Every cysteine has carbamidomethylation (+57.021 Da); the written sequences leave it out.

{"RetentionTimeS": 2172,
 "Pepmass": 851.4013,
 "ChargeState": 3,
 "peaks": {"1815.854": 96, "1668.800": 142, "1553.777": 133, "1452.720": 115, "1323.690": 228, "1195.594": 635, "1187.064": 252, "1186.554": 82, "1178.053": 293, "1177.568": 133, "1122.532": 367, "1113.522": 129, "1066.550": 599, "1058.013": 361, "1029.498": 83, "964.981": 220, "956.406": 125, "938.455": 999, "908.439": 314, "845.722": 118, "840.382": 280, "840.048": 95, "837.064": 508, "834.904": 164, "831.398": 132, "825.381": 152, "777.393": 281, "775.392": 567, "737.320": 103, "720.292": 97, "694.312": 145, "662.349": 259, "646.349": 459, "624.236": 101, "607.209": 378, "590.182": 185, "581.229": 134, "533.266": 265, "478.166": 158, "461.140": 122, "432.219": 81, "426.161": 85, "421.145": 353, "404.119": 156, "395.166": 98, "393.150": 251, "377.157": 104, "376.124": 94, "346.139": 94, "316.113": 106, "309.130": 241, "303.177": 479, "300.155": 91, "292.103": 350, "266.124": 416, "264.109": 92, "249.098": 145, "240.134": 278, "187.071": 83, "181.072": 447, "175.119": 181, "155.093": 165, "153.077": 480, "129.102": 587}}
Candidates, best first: {"(carb)-HQEGEIFDTEKEKYEITEQR": "very high, 99%"}
Modified residues: carbamylation on the N-terminus | Precursor error: -0.2 ppm | Share of listed intensity explained: 68% | Backbone bonds with an ion: 19 of 19 | Protein: Large ribosomal subunit protein eL6 (RPL6, Q02878) | Protein positions: 227-246 | Order not fixed by the main ion series: none
Peaks accounted for: a1 = 153.077, y1 = 175.119, b1 = 181.072, int EG = 187.071, b2-17 = 292.103, int GEI = 300.155, y2 = 303.177, b2 = 309.130, int EGE = 316.113, b3-17 = 421.145, y3 = 432.219, b4-17 = 478.166, y4 = 533.266, b5-17 = 607.209, b5 = 624.236, y5 = 646.349, y10^2+ = 662.349, b6-17 = 720.292, b6 = 737.320, y6 = 775.392, y12^2+ = 777.393, y13^2+ = 834.904, parent-17^3+ = 845.722, y14^2+ = 908.439, y7 = 938.455, y15^2+ = 964.981, y16^2+ = 1029.498, y17^2+ = 1058.013, y8 = 1066.550, y18-18^2+ = 1113.522, y18^2+ = 1122.532, y19-17^2+ = 1178.053, y19^2+ = 1186.554, y9 = 1195.594, y10 = 1323.690, y11 = 1452.720, y12 = 1553.777, y13 = 1668.800

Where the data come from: This sample is of Homo sapiens origin. The sample: clinical group: histologically normal; time: fetal; material: testis; extract: basic reversed-phase peptide fractionation; method: basic reversed-phase fractionation, LTQ Orbitrap Elite; fraction: 07. Proteins were digested with trypsin. Ion dissociation was performed by HCD.